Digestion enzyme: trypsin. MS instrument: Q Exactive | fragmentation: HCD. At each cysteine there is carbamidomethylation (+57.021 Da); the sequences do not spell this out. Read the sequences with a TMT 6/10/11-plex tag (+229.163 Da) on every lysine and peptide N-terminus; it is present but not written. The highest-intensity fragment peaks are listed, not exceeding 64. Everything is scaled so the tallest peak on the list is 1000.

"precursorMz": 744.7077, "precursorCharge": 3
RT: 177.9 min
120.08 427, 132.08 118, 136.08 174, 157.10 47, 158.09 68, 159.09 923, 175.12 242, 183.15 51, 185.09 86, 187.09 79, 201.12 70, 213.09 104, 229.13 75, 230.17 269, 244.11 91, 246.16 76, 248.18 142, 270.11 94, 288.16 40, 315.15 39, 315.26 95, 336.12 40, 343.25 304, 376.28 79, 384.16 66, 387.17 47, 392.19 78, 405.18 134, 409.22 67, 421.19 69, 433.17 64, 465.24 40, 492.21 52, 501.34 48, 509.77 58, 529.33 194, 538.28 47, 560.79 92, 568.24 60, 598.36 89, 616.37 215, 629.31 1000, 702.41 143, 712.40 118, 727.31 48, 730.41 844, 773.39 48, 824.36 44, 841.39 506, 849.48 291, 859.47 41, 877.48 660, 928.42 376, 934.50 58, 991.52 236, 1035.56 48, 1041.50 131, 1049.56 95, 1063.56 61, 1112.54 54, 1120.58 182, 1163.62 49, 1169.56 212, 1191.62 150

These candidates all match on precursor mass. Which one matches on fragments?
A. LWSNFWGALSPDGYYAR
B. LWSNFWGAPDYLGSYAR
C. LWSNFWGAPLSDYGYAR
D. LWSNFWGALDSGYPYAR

A fits best. The number of matched b and y ions is 18 for A, 14 for B, 15 for C and 15 for D.

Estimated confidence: very strong, 99%
Fragment assignments:
175.12 y1+
246.16 y2+
409.22 y3+
629.31 y5+
841.39 y7+
421.19 y7++
928.42 y8+
1041.50 y9+
1112.54 y10+
1169.56 y11+
343.25 b1+
529.33 b2+
616.37 b3+
730.41 b4+
877.48 b5+
1063.56 b6+
1120.58 b7+
1191.62 b8+
158.09 y1-NH3+
229.13 y2-NH3+
392.19 y3-NH3+
727.31 y6-NH3+
824.36 y7-NH3+
598.36 b3-H2O+
712.40 b4-H2O+
859.47 b5-H2O+
315.26 a1+
501.34 a2+
702.41 a4+
849.48 a5+
1035.56 a6+
1163.62 a8+
157.10 int SP-CO
185.09 int SP
201.12 int LS
213.09 int PD
244.11 int WG
270.11 int PDG
315.15 int WGA
336.12 int DGY
384.16 int GYY
433.17 int PDGY
120.08 immonium F
136.08 immonium Y
159.09 immonium W
230.17 tag ion